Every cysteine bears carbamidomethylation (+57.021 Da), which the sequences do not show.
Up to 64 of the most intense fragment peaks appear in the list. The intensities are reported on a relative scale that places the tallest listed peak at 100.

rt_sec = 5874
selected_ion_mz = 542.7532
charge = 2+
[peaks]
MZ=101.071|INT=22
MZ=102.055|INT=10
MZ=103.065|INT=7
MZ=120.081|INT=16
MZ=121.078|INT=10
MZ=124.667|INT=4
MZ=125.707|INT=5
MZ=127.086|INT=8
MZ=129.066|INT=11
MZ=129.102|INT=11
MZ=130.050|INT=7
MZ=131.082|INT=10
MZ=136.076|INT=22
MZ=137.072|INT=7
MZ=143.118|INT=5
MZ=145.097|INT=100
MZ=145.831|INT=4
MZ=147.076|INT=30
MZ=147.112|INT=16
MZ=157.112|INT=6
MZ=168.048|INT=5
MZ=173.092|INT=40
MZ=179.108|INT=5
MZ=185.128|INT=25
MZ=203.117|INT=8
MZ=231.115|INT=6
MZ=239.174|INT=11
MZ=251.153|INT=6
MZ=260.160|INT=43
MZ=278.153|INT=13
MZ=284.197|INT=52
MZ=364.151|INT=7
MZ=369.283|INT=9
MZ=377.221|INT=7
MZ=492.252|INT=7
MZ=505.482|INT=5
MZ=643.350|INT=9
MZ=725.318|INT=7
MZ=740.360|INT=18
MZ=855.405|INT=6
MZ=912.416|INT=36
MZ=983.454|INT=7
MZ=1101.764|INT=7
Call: TAGDTFDVMK
Probability: 99%
Mods: none
Calculated mass: 1083.4907 Da
Protein's organism: Physcomitrium patens
Measured neutral mass: 1083.492 Da
Residues the ladder does not order: T5-F6
What each peak is: {"145.097": "a2", "173.092": "b2", "912.416": "y8", "101.071": "int(AG-28)", "740.360": "y6", "147.112": "y1", "120.081": "imm. F", "278.153": "y2", "129.066": "int(AG)", "129.102": "y1-18", "983.454": "y9", "364.151": "int(DTF)", "377.221": "y3", "492.252": "y4", "231.115": "int(VM)", "855.405": "y7"}

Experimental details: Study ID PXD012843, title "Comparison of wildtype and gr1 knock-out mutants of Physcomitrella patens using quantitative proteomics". Sample from Physcomitrium patens. Peptides were generated by digestion with trypsin. Mass spectrometer Q Exactive, fragmentation HCD.